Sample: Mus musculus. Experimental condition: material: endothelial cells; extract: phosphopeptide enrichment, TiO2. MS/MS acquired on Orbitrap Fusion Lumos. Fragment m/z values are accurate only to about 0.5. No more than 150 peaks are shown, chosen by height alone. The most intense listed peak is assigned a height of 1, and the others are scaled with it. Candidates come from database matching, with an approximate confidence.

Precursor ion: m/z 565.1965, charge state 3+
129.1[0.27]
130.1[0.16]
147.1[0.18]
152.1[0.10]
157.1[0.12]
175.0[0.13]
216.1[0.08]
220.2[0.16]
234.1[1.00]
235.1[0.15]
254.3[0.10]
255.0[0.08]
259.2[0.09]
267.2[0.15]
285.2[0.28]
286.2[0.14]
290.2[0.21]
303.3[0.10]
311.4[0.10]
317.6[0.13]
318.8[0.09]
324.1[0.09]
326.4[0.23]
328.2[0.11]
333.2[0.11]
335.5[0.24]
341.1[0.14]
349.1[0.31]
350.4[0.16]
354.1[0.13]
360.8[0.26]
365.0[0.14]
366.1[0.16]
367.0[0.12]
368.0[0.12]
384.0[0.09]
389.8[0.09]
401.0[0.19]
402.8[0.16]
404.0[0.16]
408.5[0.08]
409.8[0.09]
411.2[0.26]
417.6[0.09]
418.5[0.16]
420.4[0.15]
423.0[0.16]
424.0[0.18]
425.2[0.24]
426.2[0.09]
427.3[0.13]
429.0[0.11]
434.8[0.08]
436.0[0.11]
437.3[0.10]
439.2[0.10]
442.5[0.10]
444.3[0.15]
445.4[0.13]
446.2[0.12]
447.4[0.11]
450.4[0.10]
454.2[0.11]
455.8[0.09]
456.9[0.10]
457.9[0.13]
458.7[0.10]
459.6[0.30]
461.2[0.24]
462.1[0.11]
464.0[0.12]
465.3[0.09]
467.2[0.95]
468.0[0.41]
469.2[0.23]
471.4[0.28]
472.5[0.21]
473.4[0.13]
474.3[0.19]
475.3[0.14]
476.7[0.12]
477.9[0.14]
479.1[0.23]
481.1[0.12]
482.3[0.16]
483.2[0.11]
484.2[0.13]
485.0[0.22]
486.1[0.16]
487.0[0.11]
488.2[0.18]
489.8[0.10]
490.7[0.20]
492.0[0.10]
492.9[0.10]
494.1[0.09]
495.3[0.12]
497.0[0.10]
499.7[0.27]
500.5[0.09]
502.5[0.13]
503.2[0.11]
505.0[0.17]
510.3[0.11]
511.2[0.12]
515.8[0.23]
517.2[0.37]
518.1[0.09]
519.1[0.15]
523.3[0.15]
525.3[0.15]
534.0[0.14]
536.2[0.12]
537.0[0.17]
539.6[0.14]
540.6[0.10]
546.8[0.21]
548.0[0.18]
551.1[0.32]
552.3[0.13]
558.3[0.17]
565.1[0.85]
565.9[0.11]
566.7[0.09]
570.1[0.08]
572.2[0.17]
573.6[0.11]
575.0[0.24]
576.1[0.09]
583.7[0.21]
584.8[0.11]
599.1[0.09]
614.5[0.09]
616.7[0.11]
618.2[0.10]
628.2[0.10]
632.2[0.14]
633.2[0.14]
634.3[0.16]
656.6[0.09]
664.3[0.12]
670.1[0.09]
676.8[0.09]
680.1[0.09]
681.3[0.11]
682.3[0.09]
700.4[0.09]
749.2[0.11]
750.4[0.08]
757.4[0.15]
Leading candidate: RKS[+79.9663]LS[+79.9663]DS[+79.9663]ESDDSK
Posterior probability: 0.65
Other contenders: RKS[+79.9663]LS[+79.9663]DSES[+79.9663]DDSK (0.25); RKS[+79.9663]LSDS[+79.9663]ES[+79.9663]DDSK (0.05)
The doubt is over which residue is modified.
Precursor neutral mass: 1692.568 Da
Peak identities for the leading candidate:
147.1: y1
234.1: y2
349.1: y3
464.0: y4
551.1: y5
680.1: y6
285.2: b2
467.2: b4-H3PO4
468.0: b4-H3PO4 M+1